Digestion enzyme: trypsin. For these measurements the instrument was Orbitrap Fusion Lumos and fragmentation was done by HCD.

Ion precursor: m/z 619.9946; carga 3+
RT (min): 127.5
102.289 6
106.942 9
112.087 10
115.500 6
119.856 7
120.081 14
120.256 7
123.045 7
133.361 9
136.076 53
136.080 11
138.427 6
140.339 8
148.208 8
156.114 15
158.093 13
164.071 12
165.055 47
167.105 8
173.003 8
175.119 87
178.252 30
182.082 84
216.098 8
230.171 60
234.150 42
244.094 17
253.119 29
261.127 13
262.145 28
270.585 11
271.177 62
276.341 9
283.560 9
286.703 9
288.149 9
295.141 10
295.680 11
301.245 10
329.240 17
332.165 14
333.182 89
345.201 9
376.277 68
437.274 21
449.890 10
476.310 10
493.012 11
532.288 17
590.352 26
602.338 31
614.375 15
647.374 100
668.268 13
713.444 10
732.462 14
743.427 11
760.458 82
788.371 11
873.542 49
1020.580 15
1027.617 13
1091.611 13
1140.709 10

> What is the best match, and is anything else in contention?
(tmt)-VFNGLLM(ox)ALNEGTAY (99%)

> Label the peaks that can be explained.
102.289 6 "none"
106.942 9 "none"
112.087 10 "none"
115.500 6 "none"
119.856 7 "none"
120.081 14 "imm(F)"
120.256 7 "none"
123.045 7 "none"
133.361 9 "none"
136.076 53 "imm(Y)"
136.080 11 "none"
138.427 6 "none"
140.339 8 "none"
148.208 8 "none"
156.114 15 "none"
158.093 13 "none"
164.071 12 "y1-H2O"
165.055 47 "none"
167.105 8 "none"
173.003 8 "none"
175.119 87 "none"
178.252 30 "none"
182.082 84 "y1"
216.098 8 "none"
230.171 60 "tag ion"
234.150 42 "none"
244.094 17 "none"
253.119 29 "y2"
261.127 13 "none"
262.145 28 "none"
270.585 11 "none"
271.177 62 "none"
276.341 9 "none"
283.560 9 "none"
286.703 9 "none"
288.149 9 "none"
295.141 10 "none"
295.680 11 "none"
301.245 10 "a1"
329.240 17 "b1"
332.165 14 "LM(ox)A internal"
333.182 89 "none"
345.201 9 "none"
376.277 68 "none"
437.274 21 "none"
449.890 10 "none"
476.310 10 "b2"
493.012 11 "none"
532.288 17 "none"
590.352 26 "b3"
602.338 31 "none"
614.375 15 "none"
647.374 100 "b4"
668.268 13 "none"
713.444 10 "none"
732.462 14 "a5"
743.427 11 "b5-NH3"
760.458 82 "b5"
788.371 11 "none"
873.542 49 "b6"
1020.580 15 "b7"
1027.617 13 "b8-CH4SO"
1091.611 13 "b8"
1140.709 10 "b9-CH4SO"

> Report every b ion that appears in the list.
b1, b2, b3, b4, b5, b6, b7 and b8.

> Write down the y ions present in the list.
y1 and y2.